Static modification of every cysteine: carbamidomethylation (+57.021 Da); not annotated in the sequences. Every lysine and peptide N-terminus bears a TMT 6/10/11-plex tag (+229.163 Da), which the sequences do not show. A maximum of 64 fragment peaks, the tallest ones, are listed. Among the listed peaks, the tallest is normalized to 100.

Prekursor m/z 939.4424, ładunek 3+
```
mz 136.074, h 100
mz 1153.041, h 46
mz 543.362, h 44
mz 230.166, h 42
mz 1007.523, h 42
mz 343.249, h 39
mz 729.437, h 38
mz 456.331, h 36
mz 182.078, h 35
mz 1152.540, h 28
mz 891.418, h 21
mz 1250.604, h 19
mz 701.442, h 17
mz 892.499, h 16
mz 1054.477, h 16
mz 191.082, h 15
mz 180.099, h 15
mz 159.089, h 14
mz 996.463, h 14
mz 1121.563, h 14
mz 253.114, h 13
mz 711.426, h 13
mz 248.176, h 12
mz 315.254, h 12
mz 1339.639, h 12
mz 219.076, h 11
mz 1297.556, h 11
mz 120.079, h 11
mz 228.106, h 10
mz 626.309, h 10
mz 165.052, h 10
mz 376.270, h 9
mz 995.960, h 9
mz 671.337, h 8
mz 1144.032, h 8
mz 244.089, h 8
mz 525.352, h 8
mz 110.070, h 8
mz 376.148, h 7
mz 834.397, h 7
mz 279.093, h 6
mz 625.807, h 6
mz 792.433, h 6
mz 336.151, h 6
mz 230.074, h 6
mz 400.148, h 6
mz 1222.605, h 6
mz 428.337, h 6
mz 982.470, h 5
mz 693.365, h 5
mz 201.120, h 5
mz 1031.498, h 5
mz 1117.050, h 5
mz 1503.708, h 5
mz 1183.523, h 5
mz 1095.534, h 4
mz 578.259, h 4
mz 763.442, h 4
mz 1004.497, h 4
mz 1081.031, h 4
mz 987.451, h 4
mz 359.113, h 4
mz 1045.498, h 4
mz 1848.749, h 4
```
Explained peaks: {"136.07": "immonium Y", "159.09": "immonium W", "182.08": "y(1)", "191.08": "M(ox)A-28 internal", "201.12": "IS internal", "219.08": "M(ox)A internal", "230.07": "DN internal", "230.17": "tag ion", "244.09": "NE internal", "253.11": "y(2)", "279.09": "YD internal", "315.25": "a(1)", "336.15": "y(3)-64", "343.25": "b(1)", "359.11": "DNE internal", "376.15": "DLM(ox) internal", "400.15": "y(3)", "428.34": "a(2)", "456.33": "b(2)", "525.35": "b(3)-18", "543.36": "b(3)", "701.44": "a(4)", "711.43": "b(4)-18", "729.44": "b(4)", "892.50": "b(5)", "987.45": "b(14)-17^2", "995.96": "b(14)^2", "996.46": "b(14)^2 isotope", "1007.52": "b(6)", "1045.50": "b(15)^2", "1121.56": "b(7)", "1144.03": "b(17)-17^2", "1152.54": "b(17)^2", "1153.04": "b(17)^2 isotope", "1222.61": "a(8)", "1250.60": "b(8)", "1339.64": "y(12)-64"}
Sequence: LISWYDNEYGYSNRVVDLM(ox)AY
Match probability: 0.99
Other candidates: n/a
Formula: C126[13C]4H187N28[15N]O39S | Monoisotopic mass: 2815.3366 Da | Precursor error: -11.1 ppm | Bond coverage: 14 of 20 | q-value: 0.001 | Cleavage: one end was not made by the enzyme | Order not shown by the fragments: Y9-R14, V16-D17

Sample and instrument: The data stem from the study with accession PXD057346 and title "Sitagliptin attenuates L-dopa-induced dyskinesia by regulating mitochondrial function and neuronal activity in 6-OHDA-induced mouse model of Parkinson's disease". This sample is of Mus musculus origin. Sample details: run type: fraction series; material: striatum; mixed conditions: vehicle + L-dopa and sitagliptin + L-dopa; fraction: fraction 07. The protease here was trypsin. The measurements used Orbitrap Exploris 240 as the mass spectrometer and HCD for fragmentation.